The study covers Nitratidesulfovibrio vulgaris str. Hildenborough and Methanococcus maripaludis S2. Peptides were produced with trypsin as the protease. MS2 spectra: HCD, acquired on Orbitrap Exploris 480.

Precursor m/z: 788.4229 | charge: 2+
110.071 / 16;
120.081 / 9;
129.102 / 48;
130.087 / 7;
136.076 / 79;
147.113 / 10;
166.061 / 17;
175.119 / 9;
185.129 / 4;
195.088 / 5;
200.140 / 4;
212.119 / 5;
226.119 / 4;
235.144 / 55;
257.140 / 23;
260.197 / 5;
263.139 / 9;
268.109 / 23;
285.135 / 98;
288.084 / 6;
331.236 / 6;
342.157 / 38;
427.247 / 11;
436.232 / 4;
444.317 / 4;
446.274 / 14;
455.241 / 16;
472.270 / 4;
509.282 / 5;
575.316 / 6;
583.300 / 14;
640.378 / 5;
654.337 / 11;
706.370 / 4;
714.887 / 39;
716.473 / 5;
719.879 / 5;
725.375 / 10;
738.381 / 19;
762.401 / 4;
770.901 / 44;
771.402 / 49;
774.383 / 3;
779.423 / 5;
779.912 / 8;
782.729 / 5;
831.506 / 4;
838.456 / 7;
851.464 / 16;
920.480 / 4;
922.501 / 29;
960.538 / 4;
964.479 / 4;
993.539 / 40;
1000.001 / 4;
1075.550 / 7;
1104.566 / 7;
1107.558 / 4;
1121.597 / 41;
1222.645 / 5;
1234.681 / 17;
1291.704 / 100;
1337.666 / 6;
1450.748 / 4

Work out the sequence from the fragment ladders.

For the precursor at m/z 788.4229 in charge state 2+, the neutral mass is 1574.831 Da.

y series from the C-terminal end, starting value H2O + H+ (19.018):
y1 175.119: +156.101 = R
y 446.274: +271.155 = residues left unassigned
y 575.316: +129.042 = E
y 738.381: +163.065 = Y
y 851.464: +113.083 = L/I
y 922.501: +71.037 = A
y 993.539: +71.038 = A
y 1121.597: +128.058 = Q
y 1234.681: +113.084 = L/I
y 1291.704: +57.023 = G
MH+ - last y ion: 284.13 = a gap that could be F + H

b series, N-terminal end first, starting from the mass of a proton (1.007):
b2 285.135: +284.128 = a gap that could be F + H
b3 342.157: +57.022 = G
b4 455.241: +113.084 = L/I
b5 583.300: +128.059 = Q
b6 654.337: +71.037 = A
b7 725.375: +71.038 = A
b8 838.456: +113.081 = L/I

What the steps support is [284.128 Da]GLQAALYE[271.155 Da]R; they leave the rest open. Mass does not tell L from I, so L stands for either.

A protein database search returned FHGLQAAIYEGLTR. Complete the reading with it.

FH accounts for the 284.128 gap (calc. 284.127).
GLT accounts for the 271.155 gap (calc. 271.153).
Its calculated mass is 1574.821 Da, and the precursor gives 1574.831.

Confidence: near certain
Peak assignments:
y12	1291.704
b2	285.135
imm. Y	136.076
y10	1121.597
y9	993.539
y13++	714.887
b3	342.157
y8	922.501
a2	257.140
y6	738.381
y11	1234.681
b4	455.241
imm. H	110.071
y7	851.464
y4	446.274
b5	583.300
a4	427.247
b6	654.337
b7	725.375
imm. F	120.081
y1	175.119
parent-NH3++	779.912
y10-NH3	1104.566
b8	838.456
y5	575.316
HG internal	195.088
HGLQ internal	436.232
y13-NH3++	706.370
AI internal	185.129